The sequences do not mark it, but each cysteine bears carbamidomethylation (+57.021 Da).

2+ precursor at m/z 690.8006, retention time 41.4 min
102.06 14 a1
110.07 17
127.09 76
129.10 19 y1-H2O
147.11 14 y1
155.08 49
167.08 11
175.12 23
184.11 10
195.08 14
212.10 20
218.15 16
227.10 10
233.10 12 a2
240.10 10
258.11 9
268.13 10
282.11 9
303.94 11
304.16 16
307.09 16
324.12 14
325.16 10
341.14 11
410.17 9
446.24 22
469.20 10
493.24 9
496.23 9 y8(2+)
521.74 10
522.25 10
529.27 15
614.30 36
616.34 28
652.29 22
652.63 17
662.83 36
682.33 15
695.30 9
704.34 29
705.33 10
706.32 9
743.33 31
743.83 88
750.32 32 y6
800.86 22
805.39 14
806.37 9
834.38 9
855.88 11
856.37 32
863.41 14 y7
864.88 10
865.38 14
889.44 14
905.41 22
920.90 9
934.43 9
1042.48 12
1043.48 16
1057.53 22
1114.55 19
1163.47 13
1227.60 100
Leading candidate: EMEQISEEEEK (confidence 90%)
Modifications: none; Molecular formula: C55H89N13O26S; Calculated mass: 1379.5762 Da; Precursor mass error: +7.5 ppm; Matched intensity: 9%; Protein's organism: Mus musculus; Measured neutral mass: 1379.587 Da; Stretches of unproven order: E1-E3, S6-E10
Further peaks fit a co-eluting peptide: NPEQNPCSVHAQCIEER [z=3] - y1 (175.12), b2 (212.10), y2 (304.16), b3 (341.14), b4 (469.20), y5 (706.32), y6 (834.38), y7 (905.41)

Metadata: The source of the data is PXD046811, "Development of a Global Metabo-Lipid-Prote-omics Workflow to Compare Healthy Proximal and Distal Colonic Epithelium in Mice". Sample: Mus musculus. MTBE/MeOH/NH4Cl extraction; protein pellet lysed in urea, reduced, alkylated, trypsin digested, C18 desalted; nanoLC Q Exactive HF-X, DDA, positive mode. Peptides were generated by digestion with trypsin. Setup: Q Exactive HF-X, HCD.